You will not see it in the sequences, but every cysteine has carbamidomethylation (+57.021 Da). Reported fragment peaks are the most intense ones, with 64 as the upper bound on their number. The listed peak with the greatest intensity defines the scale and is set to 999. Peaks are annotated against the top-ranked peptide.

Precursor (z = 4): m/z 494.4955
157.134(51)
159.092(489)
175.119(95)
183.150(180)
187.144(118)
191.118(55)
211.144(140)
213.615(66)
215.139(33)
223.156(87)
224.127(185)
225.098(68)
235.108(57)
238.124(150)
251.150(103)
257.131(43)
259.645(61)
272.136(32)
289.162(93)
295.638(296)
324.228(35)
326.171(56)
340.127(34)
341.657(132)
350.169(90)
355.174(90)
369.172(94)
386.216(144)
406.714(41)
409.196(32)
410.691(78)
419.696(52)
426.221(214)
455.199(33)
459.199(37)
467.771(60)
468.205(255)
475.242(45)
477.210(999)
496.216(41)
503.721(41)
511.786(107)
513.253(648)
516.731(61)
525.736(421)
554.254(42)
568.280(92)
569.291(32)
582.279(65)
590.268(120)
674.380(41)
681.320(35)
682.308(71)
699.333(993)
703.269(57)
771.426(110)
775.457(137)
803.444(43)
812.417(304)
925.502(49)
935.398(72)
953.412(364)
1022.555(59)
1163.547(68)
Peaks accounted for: 159.092 is imm W | 175.119 is y1 | 183.150 is int(PL-CO) | 211.144 is int(PL) | 213.615 is y3 2+ | 223.156 is a2 | 225.098 is int(SH) | 238.124 is b4 2+ | 251.150 is b2 | 257.131 is y4 2+ | 272.136 is y2-NH3 | 289.162 is y2 | 295.638 is b5 2+ | 324.228 is int(PLI) | 326.171 is int(DPL) | 340.127 is int(SHD) | 341.657 is y5-NH3 2+ | 350.169 is y5 2+ | 369.172 is b6 2+ | 406.714 is y6 2+ | 409.196 is y3-NH3 | 410.691 is b7-H2O 2+ | 419.696 is b7 2+ | 426.221 is y3 | 468.205 is b8-H2O 2+ | 475.242 is b4 | 477.210 is b8 2+ | 511.786 is y8 2+ | 513.253 is y4 | 516.731 is b9-H2O 2+ | 525.736 is b9 2+ | 569.291 is y9 2+ | 582.279 is b10 2+ | 590.268 is b5 | 681.320 is y5-H2O | 682.308 is y5-NH3 | 699.333 is y5 | 812.417 is y6 | 925.502 is y7 | 935.398 is b8-H2O | 953.412 is b8 | 1022.555 is y8 | 1163.547 is b10
Call: HISHDFTDPLIWSHNR
Assignment confidence: confident, 99%
Other candidates: none
Mods: none
Monoisotopic mass: 1973.9496 Da
Matched intensity: 83%
Bond coverage: 13 of 15
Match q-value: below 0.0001
From protein: Chaperone protein HtpG (htpG, Q7N0P4)
Organism: Photorhabdus laumondii
Order taken from the database: H1-I2, S3-H4

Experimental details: The sample was obtained from Photorhabdus laumondii. Protein digestion was performed with trypsin. Note that the instrument was Q Exactive.